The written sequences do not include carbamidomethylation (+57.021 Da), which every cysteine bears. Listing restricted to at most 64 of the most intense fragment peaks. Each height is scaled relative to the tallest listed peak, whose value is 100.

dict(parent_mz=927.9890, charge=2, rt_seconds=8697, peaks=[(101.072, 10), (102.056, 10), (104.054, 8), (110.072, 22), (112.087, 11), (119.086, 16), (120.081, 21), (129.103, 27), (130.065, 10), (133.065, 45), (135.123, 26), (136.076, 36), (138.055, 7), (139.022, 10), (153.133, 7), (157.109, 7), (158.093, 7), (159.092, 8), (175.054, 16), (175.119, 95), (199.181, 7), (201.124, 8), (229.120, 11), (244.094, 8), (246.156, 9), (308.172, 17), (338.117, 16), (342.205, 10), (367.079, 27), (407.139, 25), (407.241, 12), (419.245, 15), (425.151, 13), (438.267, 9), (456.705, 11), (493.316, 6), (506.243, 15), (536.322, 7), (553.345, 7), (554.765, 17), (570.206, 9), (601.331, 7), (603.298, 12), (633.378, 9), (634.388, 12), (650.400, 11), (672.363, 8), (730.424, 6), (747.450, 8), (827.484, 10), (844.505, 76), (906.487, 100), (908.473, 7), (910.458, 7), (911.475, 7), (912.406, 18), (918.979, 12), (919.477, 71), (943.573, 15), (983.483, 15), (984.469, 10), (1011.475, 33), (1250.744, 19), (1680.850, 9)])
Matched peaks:
104.05 imm(M)
112.09 imm(R-NH3)
136.08 imm(Y)
157.11 y1-H2O
158.09 y1-NH3
175.05 b1
175.12 y1
246.16 y2
338.12 b2
407.14 b3-H2O
425.15 b3
506.24 b8^2+
536.32 y5-NH3
553.35 y5
554.77 b9^2+
570.21 b4-H2O
603.30 b10^2+
633.38 y6-NH3
634.39 y12^2+
650.40 y6
730.42 y7-NH3
747.45 y7
827.48 y8-NH3
844.51 y8
912.41 b7
918.98 prec-H2O^2+
919.48 prec-NH3^2+
943.57 y9
983.48 a8
1011.48 b8
1250.74 y12-NH3
1680.85 b15
Peptide call: [Carbamyl]-MYSYPARVPPPPPIAR
ID confidence: 99%
Elemental formula: C86H131N23O21S
Calculated monoisotopic mass: 1853.9611 Da
Intensity explained: 56%
Bond coverage: 11 of 15
Measured neutral mass: 1853.963 Da

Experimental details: Sample: Homo sapiens. Protein digestion was performed with trypsin. Fragmentation | HCD.